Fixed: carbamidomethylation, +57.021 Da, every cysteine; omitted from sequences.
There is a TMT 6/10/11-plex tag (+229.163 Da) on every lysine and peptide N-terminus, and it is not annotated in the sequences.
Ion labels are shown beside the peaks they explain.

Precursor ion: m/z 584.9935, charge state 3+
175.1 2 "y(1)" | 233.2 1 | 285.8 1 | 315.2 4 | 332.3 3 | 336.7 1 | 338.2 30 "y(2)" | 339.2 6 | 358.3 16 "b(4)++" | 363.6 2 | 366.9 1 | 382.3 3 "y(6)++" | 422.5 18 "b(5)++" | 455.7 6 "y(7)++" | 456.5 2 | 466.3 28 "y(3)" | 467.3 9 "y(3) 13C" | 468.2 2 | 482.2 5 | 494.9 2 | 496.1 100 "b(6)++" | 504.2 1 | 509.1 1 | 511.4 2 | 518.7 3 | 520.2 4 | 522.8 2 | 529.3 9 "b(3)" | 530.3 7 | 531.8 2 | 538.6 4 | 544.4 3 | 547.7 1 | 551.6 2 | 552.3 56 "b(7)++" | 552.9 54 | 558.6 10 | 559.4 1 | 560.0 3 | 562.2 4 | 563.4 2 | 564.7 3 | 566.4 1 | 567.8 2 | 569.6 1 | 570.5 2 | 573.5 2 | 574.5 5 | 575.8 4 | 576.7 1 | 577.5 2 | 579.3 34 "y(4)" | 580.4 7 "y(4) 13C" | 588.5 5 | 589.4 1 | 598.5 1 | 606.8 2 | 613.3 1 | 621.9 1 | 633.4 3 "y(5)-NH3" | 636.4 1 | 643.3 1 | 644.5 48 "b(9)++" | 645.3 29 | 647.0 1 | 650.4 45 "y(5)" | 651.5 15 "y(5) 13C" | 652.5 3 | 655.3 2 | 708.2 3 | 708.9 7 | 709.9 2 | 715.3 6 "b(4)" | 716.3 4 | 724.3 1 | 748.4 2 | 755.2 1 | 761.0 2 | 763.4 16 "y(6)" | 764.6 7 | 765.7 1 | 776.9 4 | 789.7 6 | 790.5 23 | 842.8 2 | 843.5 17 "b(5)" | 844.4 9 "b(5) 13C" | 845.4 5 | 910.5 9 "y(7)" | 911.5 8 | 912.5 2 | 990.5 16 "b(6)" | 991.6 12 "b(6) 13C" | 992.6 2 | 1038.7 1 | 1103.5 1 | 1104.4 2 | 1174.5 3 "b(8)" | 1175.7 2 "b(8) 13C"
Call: GEIWQFLALQYR
Probability: 99%
Elemental formula: C81[13C]4H126N19[15N]O20 | Precursor mass error: +1.4 ppm | Cleavages seen: 9 of 11 | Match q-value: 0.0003 | Source protein: TBC1 domain family member 4 (TBC1D4, O60343) | Position in protein: 925-936 | Protein's organism: Homo sapiens | Neutral mass: 1751.959 Da | Order not shown by the fragments: G1-I3

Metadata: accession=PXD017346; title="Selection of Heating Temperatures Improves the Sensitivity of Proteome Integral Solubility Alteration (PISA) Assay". This sample is of Homo sapiens origin. Proteolysis was carried out with trypsin. These are CID spectra acquired on Orbitrap Fusion. Low-resolution MS/MS; allow 0.5 m/z on fragment masses.